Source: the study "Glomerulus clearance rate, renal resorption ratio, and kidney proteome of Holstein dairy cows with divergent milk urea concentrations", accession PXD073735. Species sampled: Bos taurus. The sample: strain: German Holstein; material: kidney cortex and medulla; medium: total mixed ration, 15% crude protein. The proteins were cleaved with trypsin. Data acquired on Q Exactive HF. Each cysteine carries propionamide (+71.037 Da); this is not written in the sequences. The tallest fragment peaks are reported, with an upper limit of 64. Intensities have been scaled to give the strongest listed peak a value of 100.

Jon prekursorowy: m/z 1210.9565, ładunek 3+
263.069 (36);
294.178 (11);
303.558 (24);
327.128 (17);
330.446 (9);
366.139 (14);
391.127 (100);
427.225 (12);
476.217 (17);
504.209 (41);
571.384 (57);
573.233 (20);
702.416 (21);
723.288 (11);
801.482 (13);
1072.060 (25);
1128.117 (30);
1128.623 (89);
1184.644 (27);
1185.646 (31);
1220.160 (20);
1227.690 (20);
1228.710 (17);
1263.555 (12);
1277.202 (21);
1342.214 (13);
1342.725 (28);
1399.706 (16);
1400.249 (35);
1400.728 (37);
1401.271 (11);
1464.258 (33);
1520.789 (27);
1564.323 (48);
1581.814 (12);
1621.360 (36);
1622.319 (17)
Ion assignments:
  391.127 b3
  1128.623 y10
  571.384 y5
  1564.323 y28 2+
  504.209 b4
  263.069 b2
  1464.258 y26 2+
  1128.117 y20 2+
  1342.725 y12
  1184.644 y21 2+
  1520.789 y27 2+
  702.416 y6
  1220.160 y22 2+
  573.233 b5-H2O
  1227.690 y11
  327.128 b3-CH4SO
  476.217 a4
  801.482 y7
  1342.214 y24 2+
  1263.555 b11
  1581.814 b14-CH4SO
First choice: M[Oxidation]DQLSLEDMLAILRPSLTNMDVPTEVMPTIIK [good, 90%]
Modifications: oxidation on M1
Formula: C157H268N38O51S4
Calculated mass: 3629.8429 Da
Precursor error: +1.3 ppm
Share of listed intensity explained: 68%
Bond coverage: 15 of 31
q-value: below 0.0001
Source protein: Carboxylic ester hydrolase (CES3, F1MI11)
Position in protein: 364-395
Organism: Bos taurus